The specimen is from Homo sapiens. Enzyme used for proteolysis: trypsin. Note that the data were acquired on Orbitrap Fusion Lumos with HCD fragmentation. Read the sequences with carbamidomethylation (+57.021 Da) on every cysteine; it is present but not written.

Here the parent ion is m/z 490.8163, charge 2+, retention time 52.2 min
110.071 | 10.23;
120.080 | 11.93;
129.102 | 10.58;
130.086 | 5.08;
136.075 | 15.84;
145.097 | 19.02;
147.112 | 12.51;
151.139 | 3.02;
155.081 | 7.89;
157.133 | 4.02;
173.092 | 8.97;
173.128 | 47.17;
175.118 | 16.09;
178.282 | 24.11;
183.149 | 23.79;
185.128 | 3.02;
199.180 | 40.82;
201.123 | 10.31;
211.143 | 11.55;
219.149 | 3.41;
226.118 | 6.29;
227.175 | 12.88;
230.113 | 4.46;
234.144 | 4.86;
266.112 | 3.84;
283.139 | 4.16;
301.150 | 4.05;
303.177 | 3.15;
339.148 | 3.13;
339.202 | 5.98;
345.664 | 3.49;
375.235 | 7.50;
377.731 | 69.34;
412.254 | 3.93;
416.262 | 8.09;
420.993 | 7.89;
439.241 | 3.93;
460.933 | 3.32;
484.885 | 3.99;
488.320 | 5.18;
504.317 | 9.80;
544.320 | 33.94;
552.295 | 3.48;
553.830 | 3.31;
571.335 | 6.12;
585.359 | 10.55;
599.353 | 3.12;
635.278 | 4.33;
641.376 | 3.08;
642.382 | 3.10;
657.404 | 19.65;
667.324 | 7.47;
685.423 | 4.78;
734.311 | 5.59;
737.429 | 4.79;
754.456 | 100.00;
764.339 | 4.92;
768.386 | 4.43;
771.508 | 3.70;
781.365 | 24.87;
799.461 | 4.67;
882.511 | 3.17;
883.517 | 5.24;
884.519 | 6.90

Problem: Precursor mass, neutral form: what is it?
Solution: 979.618 Da, obtained as 2 × (m/z − 1.00728).

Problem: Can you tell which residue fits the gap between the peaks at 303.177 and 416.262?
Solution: gap=113.085; residue=leucine or isoleucine (L/I); residue mass=113.084

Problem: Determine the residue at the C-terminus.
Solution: That is arginine (R).

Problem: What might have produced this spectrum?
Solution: IIPLQLQR [confident, 99%]

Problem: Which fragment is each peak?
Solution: 175.118 (y1), 183.149 (int(IP-28)), 199.180 (a2), 211.143 (int(IP)), 227.175 (b2), 303.177 (y2), 339.202 (int(PLQ)), 377.731 (y6(2+)), 416.262 (y3), 544.320 (y4), 657.404 (y5), 737.429 (y6-17), 754.456 (y6)